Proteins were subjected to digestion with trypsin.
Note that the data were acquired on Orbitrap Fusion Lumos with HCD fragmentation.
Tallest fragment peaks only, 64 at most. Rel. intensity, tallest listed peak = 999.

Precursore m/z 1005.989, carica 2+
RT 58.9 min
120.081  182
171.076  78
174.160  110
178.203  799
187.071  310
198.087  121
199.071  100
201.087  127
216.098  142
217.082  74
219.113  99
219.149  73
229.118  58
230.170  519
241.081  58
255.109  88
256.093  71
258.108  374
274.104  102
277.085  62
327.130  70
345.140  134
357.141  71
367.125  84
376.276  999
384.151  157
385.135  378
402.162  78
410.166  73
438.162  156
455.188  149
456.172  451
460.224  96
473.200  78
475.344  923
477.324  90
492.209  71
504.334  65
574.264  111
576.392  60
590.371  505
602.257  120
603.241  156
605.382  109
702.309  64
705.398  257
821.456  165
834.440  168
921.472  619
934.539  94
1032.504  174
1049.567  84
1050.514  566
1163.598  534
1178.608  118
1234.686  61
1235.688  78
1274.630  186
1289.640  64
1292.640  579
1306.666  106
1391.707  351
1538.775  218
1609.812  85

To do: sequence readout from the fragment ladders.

The precursor sits at m/z 1005.989 with charge 2+, so the neutral mass is 2009.963 Da.

y series read C-terminus first; origin at water plus a proton (19.018):
y1 376.276: +357.258 = K(+229.16)
y2 475.344: +99.068 = V
y3 590.371: +115.027 = D
y4 705.398: +115.027 = D
y5 834.440: +129.042 = E
y6 921.472: +87.032 = S
y7 1050.514: +129.042 = E
y8 1163.598: +113.084 = L/I
y9 1292.640: +129.042 = E
y10 1391.707: +99.067 = V
y11 1538.775: +147.068 = F
y12 1609.812: +71.037 = A
Gap between the last y ion and the whole peptide (MH+): 401.16 = residues not identified by this step

From the N-terminus, the b series, with one proton (1.007) as its origin:
b2 216.098: +215.091 = a gap that could be N + T, or Q + S
b 402.162: +186.064 = a gap that could be W, or A + D, or E + G
b 473.200: +71.038 = A

Together the steps give {215.091}{186.064}AFVELESEDDVK(tmt), with each open stretch written as its mass. Mass does not tell L from I, so L stands for either.

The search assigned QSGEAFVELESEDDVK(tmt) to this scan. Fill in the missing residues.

- QS: calculated 215.091, observed 215.091
- GE: calculated 186.064, observed 186.064
Its calculated mass is 2009.963 Da, and the precursor gives 2009.963.

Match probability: 99%
Interpreted peaks: 120.081: F immonium, 187.071: internal GE, 198.087: b2-H2O, 199.071: b2-NH3, 201.087: internal EA, 216.098: b2, 217.082: internal ES, 219.113: internal AF, 229.118: internal VE, 230.170: whole tag, 255.109: b3-H2O, 256.093: b3-NH3, 258.108: internal GEA, 274.104: internal SGE, 345.140: internal SGEA, 376.276: y1, 384.151: b4-H2O, 385.135: b4-NH3, 402.162: b4, 455.188: b5-H2O, 456.172: b5-NH3, 473.200: b5, 475.344: y2, 590.371: y3, 602.257: b6-H2O, 603.241: b6-NH3, 702.309: b7-NH3, 705.398: y4, 834.440: y5, 921.472: y6, 1032.504: y7-H2O, 1050.514: y7, 1163.598: y8, 1274.630: y9-H2O, 1292.640: y9, 1391.707: y10, 1538.775: y11, 1609.812: y12